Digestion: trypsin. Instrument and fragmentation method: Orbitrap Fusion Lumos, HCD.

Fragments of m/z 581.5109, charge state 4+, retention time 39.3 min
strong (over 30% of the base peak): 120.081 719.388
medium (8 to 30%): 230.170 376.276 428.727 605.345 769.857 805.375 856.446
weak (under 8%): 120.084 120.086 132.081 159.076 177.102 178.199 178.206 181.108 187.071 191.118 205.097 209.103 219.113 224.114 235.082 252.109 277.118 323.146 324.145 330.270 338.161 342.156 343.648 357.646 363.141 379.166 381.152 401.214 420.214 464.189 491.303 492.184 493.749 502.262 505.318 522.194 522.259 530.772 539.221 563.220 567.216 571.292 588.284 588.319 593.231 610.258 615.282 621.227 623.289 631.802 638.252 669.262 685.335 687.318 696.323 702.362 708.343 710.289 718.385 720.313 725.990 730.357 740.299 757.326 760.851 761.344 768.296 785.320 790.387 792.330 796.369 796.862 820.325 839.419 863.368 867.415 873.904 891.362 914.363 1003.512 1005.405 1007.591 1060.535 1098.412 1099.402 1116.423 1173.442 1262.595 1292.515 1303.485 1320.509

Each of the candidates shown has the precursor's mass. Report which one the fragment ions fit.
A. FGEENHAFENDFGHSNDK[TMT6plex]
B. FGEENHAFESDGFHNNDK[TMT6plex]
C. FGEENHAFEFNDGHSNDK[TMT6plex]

FGEENHAFESDGFHNNDK[TMT6plex], labeled B. Totals of matched b and y ions: 13 for A, 22 for B and 13 for C.

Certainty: 99%
Identified fragments: y1 (376.276) | y2 (491.303) | y3 (605.345) | y4 (719.388) | y5 (856.446) | y5^2+ (428.727) | y6 (1003.512) | y6^2+ (502.262) | y7 (1060.535) | y7^2+ (530.772) | y8^2+ (588.284) | y9 (1262.595) | y9^2+ (631.802) | y10^2+ (696.323) | y11^2+ (769.857) | y12^2+ (805.375) | y13^2+ (873.904) | y17^3+ (725.990) | b2 (205.097) | b6^2+ (357.646) | b7 (785.320) | b12 (1320.509) | y3-17 (588.319) | y4-17 (702.362) | y5-17 (839.419) | y5-17^2+ (420.214) | y6-17^2+ (493.749) | y7-17^2+ (522.259) | y9-17^2+ (623.289) | y10-18^2+ (687.318) | y11-18^2+ (760.851) | y11-17^2+ (761.344) | y12-18^2+ (796.369) | y12-17^2+ (796.862) | b7-17 (768.296) | b12-17 (1303.485) | a2 (177.102) | a7 (757.326) | a12 (1292.515) | int GE-28 (159.076) | int HA-28 (181.108) | int GE (187.071) | int AF-28 (191.118) | int HA (209.103) | int AF (219.113) | int NH-28 (224.114) | int NH (252.109) | int FE (277.118) | int NHA (323.146) | int GFH (342.156) | int ENH-18 (363.141) | int ENH (381.152) | immonium F (120.081) | intact tag (230.170)